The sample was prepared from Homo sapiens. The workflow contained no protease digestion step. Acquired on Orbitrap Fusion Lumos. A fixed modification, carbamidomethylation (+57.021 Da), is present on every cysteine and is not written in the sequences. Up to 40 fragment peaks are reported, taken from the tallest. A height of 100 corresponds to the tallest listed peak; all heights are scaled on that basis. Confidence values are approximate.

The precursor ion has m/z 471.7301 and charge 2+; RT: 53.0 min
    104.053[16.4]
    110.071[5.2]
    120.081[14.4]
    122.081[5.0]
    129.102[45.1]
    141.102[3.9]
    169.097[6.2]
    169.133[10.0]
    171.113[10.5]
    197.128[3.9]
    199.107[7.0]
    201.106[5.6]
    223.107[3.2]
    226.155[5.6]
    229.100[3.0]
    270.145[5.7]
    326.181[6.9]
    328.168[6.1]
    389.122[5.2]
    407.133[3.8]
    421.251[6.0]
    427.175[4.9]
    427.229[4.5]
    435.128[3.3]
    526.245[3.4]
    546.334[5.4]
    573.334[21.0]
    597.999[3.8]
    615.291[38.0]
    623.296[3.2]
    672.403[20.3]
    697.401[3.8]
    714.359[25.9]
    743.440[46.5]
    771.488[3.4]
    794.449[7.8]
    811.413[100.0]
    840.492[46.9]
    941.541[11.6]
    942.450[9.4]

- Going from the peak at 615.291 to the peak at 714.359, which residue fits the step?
  Taking the difference yields 99.068, in agreement with valine (V), residue mass 99.068.

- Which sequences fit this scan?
  1. MPVGMTHGL, probability 0.99

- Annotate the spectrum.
  104.053 [Imm-M], 110.071 [Imm-H], 171.113 [y2-H2O], 201.106 [a2], 229.100 [b2], 326.181 [y3], 328.168 [b3], 427.175 [GMTH internal], 427.229 [y4], 615.291 [y6], 623.296 [PVGMTH internal], 714.359 [y7], 811.413 [y8], 942.450 [prec]

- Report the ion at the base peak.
  m/z 811.413 corresponds to y8, i.e. the last 8 residues (PVGMTHGL), charge 1+.

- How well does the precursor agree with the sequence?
  Computed m/z 471.7304, giving -0.7 ppm error.

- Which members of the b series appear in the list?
  b2 and b3.